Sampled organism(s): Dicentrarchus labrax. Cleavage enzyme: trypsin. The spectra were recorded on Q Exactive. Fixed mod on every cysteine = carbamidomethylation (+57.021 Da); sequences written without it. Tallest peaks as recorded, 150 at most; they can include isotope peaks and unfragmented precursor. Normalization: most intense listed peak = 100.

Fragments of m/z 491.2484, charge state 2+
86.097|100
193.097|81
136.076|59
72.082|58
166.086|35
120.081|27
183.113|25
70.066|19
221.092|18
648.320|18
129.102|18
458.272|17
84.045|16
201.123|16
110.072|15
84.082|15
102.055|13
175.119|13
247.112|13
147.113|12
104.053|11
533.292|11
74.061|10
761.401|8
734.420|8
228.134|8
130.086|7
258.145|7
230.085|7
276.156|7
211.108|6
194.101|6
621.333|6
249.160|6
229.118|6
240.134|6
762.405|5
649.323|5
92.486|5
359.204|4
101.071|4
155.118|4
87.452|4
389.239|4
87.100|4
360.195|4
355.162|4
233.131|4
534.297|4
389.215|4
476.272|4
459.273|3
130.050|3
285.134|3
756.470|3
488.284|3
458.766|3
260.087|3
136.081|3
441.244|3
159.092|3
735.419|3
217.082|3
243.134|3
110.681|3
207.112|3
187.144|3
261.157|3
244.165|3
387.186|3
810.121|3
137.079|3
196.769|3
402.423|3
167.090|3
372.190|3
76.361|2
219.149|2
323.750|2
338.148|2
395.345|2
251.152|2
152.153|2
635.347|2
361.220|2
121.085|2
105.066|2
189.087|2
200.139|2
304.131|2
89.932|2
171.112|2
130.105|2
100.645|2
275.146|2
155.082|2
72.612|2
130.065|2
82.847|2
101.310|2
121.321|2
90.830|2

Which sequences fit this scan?
GYLDGSLEK [confident, 99%]

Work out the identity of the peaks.
86.097 immonium L/I, 193.097 a2+, 136.076 immonium Y, 221.092 b2+, 648.320 y6+, 129.102 y1-H2O+, 84.045 immonium E-H2O, 84.082 immonium K-NH3, 102.055 immonium E, 147.113 y1+, 533.292 y5+, 761.401 y7+, 130.086 y1-NH3+, 258.145 y2-H2O+, 276.156 y2+, 194.101 a2+ isotope, 762.405 y7+ isotope, 649.323 y6+ isotope, 389.239 y3+, 87.100 immonium L/I isotope, 534.297 y5+ isotope, 476.272 y4+, 260.087 int. DGS, 387.186 int. GSLE, 137.079 immonium Y isotope

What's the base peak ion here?
The annotation at m/z 86.097 is immonium L/I, which stands for the immonium ion of leucine or isoleucine.

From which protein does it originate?
Cytochrome P450, family 20, subfamily A, polypeptide 1 (LOC127378669, A0A8C4DV92), residues 209 to 217.

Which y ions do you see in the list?
y1, y2, y3, y4, y5, y6 and y7.